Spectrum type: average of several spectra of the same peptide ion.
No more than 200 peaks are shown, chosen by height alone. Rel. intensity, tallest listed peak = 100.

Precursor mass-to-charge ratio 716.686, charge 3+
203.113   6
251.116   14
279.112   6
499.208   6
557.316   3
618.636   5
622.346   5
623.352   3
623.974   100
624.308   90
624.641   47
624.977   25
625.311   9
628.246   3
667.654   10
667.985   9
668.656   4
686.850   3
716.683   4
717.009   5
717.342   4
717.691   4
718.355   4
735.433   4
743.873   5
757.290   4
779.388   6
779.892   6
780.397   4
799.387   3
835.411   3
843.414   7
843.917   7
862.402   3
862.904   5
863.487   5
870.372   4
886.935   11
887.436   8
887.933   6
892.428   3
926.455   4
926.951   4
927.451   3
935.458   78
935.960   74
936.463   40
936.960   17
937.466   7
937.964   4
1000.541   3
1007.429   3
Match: FMPSQADEEIHQLSFLQK (prob. 99%)
Formula: C96H146N24O30S
Monoisotopic mass: 2147.0357 Da
Matched intensity: 90%
Order not shown by the fragments: D7-E9, S14-K18
Ion assignments:
623.974  y16+++
624.308  y16+++ 13C
935.458  y16++
935.960  y16++ 13C
624.641  y16+++ 13C2
936.463  y16++ 13C2
624.977  y16+++ 13C3
936.960  y16++ 13C3
251.116  a2
886.935  y15++
667.654  y17+++
667.985  y17+++ 13C
887.436  y15++ 13C
843.917  y14++ 13C
843.414  y14++
779.892  y13++ 13C
779.388  y13++
887.933  y15++ 13C2
279.112  b2
499.208  internal-PSQAD
717.009  precursor+++ 13C
622.346  y5
743.873  y12++
863.487  y7
717.342  precursor+++ 13C2
780.397  y13++ 13C2
735.433  y6
926.455  y16-H2O++
926.951  y16-H2O++ 13C
716.683  precursor+++
1000.541  y8
628.246  internal-PSQADE
623.352  y5 13C
557.316  y9++
927.451  y16-H2O++ 13C2

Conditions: The sample was taken from Zea mays. Fragment ions were generated by CID.